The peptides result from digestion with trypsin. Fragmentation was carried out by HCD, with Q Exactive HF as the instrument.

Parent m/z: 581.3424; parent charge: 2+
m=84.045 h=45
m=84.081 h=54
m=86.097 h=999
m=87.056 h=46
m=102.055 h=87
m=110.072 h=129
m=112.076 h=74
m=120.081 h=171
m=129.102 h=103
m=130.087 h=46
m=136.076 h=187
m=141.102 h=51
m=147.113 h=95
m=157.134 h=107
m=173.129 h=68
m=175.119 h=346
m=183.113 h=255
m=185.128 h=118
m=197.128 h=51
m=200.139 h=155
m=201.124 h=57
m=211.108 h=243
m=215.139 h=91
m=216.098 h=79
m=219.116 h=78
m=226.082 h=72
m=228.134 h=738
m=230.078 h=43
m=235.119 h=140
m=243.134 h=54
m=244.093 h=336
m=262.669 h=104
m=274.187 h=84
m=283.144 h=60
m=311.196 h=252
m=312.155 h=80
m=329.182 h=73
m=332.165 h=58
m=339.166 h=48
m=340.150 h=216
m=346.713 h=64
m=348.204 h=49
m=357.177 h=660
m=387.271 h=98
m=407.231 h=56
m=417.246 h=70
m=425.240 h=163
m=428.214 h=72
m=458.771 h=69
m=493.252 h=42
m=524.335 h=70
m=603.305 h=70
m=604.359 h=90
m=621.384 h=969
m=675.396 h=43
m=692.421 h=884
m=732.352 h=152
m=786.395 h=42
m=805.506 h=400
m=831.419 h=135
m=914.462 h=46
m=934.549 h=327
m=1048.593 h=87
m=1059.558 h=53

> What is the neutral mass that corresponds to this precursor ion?
Neutral mass: 1160.670 Da; formula: (m/z − 1.00728) × 2.

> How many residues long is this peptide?
10 residues long.

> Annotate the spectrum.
{"y1": 175.12, "y2": 274.19, "y3": 387.27, "y4": 524.34, "y5": 621.38, "y5 2+": 311.20, "y6": 692.42, "y6 2+": 346.71, "y7": 805.51, "y8": 934.55, "y9": 1048.59, "b2": 228.13, "b3": 357.18, "y5-NH3": 604.36, "y6-NH3": 675.40, "y8-H2O 2+": 458.77, "b2-NH3": 211.11, "b3-H2O": 339.17, "b3-NH3": 340.15, "a2": 200.14, "a3": 329.18, "internal-EI-CO": 215.14, "internal-NE-CO": 216.10, "internal-NE-H2O": 226.08, "internal-PH": 235.12, "internal-EI": 243.13, "internal-NE": 244.09, "internal-PHL": 348.20, "internal-NEIA": 428.21, "imm(E-H2O)": 84.05, "imm(L/I)": 86.10, "imm(N)": 87.06, "imm(E)": 102.06, "imm(H)": 110.07}

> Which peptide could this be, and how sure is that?
LNEIAPHLVR
Confidence: high, 99%
Probably mixed in: LAM[Oxidation]VEADLER [z=2] - b2 185.13, b3 332.17, y3 417.25, y6 732.35, y7 831.42